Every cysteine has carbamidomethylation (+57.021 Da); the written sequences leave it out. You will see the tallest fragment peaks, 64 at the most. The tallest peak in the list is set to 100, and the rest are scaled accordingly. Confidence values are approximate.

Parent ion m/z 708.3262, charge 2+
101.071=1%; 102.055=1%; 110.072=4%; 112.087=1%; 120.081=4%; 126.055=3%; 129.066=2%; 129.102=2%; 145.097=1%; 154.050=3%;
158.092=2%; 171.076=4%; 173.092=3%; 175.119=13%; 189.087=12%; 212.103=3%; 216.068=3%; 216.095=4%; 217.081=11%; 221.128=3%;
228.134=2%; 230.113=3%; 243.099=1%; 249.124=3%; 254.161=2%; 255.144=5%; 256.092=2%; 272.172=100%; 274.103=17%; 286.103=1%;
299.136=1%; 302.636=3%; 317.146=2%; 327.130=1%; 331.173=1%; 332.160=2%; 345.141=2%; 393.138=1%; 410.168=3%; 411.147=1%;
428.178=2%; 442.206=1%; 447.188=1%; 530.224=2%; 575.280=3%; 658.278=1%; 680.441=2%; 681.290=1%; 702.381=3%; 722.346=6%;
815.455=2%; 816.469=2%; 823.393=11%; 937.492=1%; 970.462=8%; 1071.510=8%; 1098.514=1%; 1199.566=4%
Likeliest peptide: SEGATFTFTSDPR
Conf.: 0.99
Close rivals: n/a
Modifications: none
Molecular formula: C61H90N16O23
Bonds covered: 9 of 12
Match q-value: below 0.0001
Protein match: DnaJ homolog subfamily B member 13 (A0A068Y8S0)
Protein's organism: Echinococcus multilocularis
Peak identities:
101.07  int(GA-CO)
102.06  immonium E
112.09  immonium R-NH3
120.08  immonium F
129.07  int(GA)
145.10  int(AT-CO)
158.09  y1-NH3
173.09  int(AT)
175.12  y1
189.09  a2
212.10  int(GAT-H2O)
217.08  b2
221.13  int(TF-CO)
230.11  int(GAT)
249.12  int(TF)
254.16  y2-H2O
255.14  y2-NH3
256.09  b3-H2O
272.17  y2
274.10  b3
317.15  a4
327.13  b4-H2O
345.14  b4
428.18  b5-H2O
575.28  y5
722.35  y6
823.39  y7
970.46  y8
1071.51  y9
1199.57  y11

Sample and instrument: Taxonomy: Echinococcus multilocularis. The study characterises the proteome of in vitro grown Echinococcus multilocularis metacestodes, comparing vesicle tissue, vesicle fluid and conditioned culture medium, plus vesicle fluid from infected mice, and uses targeted proteomics to follow uptake of HA-tagged antigen B subunits. Experimental condition: material: metacestode vesicle tissue; method: nanoLC C18, Q Exactive, data-dependent label-free. The peptides come from proteins digested with trypsin. How were the ions fragmented? By HCD.